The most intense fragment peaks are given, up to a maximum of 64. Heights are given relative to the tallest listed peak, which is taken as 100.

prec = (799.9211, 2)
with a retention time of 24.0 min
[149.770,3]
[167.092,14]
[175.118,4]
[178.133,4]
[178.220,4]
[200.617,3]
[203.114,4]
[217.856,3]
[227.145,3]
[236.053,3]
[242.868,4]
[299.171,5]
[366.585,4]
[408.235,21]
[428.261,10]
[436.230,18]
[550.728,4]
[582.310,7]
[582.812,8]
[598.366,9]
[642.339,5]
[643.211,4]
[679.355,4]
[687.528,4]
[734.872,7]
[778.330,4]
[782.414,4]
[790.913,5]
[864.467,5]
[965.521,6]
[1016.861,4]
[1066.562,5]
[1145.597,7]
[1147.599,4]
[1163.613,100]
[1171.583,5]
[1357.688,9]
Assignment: LQGHPTTHEGLPGVR
Confidence: almost certain
Close rivals: -
Modified residues: none
Elemental formula: C69H111N23O21
Error: -3.0 ppm
Explained intensity: 74%
Backbone bonds with an ion: 9 of 14
From protein: Transketolase domain protein (Fjoh_0048, A5FNX7)
Order not fixed by the main ion series: L1-Q2, H8-E9, G10-L11, P12-V14
Annotated peaks: 175.118 [y1]; 428.261 [y4]; 598.366 [y6]; 864.467 [y8]; 965.521 [y9]; 1066.562 [y10]; 1163.613 [y11]; 582.310 [y11(2+)]; 1357.688 [y13]; 679.355 [y13(2+)]; 299.171 [b3]; 436.230 [b4]; 1171.583 [b11]; 1145.597 [y11-H2O]; 734.872 [y14-NH3(2+)]; 408.235 [a4]; 790.913 [prec-H2O(2+)]; 582.812 [y11(2+) 13C]

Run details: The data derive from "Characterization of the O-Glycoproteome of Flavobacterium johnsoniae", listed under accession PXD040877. The specimen is from Flavobacterium johnsoniae UW101. Sample details: strain: UW101; extract: SDS-PAGE gel bands, trypsin digest. The sample was digested using trypsin. Source instrument: Orbitrap Fusion Lumos.